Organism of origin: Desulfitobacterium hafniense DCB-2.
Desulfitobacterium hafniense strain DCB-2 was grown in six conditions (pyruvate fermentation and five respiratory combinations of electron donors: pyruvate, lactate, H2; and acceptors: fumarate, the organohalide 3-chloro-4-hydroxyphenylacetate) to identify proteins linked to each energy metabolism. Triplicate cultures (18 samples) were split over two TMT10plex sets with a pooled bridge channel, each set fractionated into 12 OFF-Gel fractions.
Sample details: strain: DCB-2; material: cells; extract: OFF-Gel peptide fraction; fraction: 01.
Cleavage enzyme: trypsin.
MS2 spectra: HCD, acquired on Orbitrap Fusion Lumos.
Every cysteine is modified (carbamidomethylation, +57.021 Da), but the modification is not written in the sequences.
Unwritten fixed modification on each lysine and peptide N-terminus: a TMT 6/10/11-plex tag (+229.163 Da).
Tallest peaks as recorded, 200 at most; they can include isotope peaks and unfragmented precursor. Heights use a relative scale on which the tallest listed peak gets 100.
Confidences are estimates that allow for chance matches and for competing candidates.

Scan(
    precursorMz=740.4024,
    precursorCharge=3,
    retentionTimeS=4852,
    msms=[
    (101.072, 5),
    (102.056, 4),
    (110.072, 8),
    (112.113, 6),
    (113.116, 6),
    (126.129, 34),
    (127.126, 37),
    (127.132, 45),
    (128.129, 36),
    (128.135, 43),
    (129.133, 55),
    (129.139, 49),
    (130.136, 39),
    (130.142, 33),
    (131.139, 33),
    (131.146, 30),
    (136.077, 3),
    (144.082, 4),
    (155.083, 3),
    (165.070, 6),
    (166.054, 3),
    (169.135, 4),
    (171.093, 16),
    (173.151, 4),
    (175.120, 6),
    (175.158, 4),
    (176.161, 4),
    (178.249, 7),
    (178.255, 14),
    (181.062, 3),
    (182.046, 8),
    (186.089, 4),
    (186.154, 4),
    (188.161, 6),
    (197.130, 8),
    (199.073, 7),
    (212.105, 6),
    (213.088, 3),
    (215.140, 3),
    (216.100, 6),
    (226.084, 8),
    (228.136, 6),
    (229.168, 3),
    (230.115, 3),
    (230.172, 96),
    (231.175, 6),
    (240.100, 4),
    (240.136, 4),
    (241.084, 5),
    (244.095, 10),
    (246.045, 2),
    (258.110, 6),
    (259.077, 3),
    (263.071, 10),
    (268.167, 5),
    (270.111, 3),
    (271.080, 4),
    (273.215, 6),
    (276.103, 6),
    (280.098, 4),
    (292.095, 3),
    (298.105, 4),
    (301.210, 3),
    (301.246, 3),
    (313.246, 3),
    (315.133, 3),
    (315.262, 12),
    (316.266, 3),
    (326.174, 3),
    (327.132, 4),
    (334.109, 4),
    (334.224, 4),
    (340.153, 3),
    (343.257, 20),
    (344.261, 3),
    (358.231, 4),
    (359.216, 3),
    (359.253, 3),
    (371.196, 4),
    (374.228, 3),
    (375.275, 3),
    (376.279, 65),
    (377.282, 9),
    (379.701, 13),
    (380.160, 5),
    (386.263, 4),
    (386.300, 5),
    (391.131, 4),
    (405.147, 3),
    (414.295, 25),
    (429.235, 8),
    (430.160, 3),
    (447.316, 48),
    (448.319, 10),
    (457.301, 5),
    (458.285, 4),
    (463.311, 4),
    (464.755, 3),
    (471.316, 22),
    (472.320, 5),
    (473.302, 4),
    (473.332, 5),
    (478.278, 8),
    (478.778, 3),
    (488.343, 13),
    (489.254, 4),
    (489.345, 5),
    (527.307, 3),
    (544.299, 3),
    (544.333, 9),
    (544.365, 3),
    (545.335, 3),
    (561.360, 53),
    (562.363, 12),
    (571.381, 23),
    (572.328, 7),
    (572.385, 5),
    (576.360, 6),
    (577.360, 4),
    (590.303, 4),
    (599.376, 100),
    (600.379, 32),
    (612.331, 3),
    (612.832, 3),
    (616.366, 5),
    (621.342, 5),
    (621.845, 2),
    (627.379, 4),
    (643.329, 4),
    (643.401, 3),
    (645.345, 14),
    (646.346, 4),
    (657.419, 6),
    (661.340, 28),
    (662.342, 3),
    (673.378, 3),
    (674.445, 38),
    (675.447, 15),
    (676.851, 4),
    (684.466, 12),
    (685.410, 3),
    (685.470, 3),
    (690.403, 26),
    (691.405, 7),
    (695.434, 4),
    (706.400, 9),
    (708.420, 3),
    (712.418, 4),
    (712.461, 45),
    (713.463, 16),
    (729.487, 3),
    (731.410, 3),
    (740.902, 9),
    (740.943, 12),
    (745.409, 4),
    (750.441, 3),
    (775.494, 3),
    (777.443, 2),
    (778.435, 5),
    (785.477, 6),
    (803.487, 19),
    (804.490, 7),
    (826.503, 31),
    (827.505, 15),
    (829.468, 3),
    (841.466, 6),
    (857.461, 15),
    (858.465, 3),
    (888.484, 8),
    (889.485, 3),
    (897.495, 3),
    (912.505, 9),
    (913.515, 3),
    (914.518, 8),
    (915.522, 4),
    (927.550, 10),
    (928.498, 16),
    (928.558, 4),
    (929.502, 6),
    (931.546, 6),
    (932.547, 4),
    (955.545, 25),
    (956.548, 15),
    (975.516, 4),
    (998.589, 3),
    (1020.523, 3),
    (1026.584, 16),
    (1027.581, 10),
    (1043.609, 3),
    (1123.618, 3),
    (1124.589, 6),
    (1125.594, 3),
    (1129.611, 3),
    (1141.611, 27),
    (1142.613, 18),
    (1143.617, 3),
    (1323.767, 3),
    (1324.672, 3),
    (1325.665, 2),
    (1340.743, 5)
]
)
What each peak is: 376.279: y1, 447.316: y2, 561.360: y3, 674.445: y4, 803.487: y5, 931.546: y6, 343.257: b1, 414.295: b2, 471.316: b3, 599.376: b4, 712.461: b5, 826.503: b6, 955.545: b7, 1026.584: b8, 1141.611: b9, 359.253: y1-NH3, 544.333: y3-NH3, 657.419: y4-NH3, 785.477: y5-H2O, 914.518: y6-NH3, 1129.611: y8-CH4SO, 695.434: b5-NH3, 1124.589: b9-NH3, 315.262: a1, 386.300: a2, 571.381: a4, 684.466: a5, 927.550: a7, 998.589: a8, 186.089: int(GQ), 216.100: int(NE-CO), 226.084: int(NE-H2O), 228.136: int(IN), 230.115: int(QE-CO), 240.100: int(QE-H2O), 244.095: int(NE), 258.110: int(QE), 263.071: int(DM(+15.99)), 276.103: int(M(+15.99)Q), 315.133: int(NEA), 334.109: int(ADM(+15.99)), 371.196: int(QEL), 391.131: int(DM(+15.99)Q), 405.147: int(M(+15.99)QE), 430.160: int(NEAD), 101.072: immonium Q, 102.056: immonium E, 230.172: intact tag, 126.129: reporter ion, 127.126: reporter ion, 127.132: reporter ion, 128.129: reporter ion, 128.135: reporter ion, 129.133: reporter ion, 129.139: reporter ion, 130.136: reporter ion, 130.142: reporter ion, 131.139: reporter ion, 131.146: reporter ion, 231.175: intact tag 13C, 316.266: a1 13C, 344.261: b1 13C, 377.282: y1 13C, 448.319: y2 13C, 472.320: b3 13C, 545.335: y3-NH3 13C, 562.363: y3 13C, 572.385: a4 13C, 600.379: b4 13C, 675.447: y4 13C, 685.470: a5 13C, 713.463: b5 13C, 804.490: y5 13C, 827.505: b6 13C, 915.522: y6-NH3 13C, 928.558: a7 13C, 932.547: y6 13C, 956.548: b7 13C, 1027.581: b8 13C, 1125.594: b9-NH3 13C, 1142.613: b9 13C, 1143.617: b9 13C2
Putative peptide: LAGQINEADM(+15.99)QELNAK
Estimated probability: 0.99
Not ruled out: nothing close
Calculated mass: 2218.1669 Da; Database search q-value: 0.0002; Residues whose order the peaks leave open: none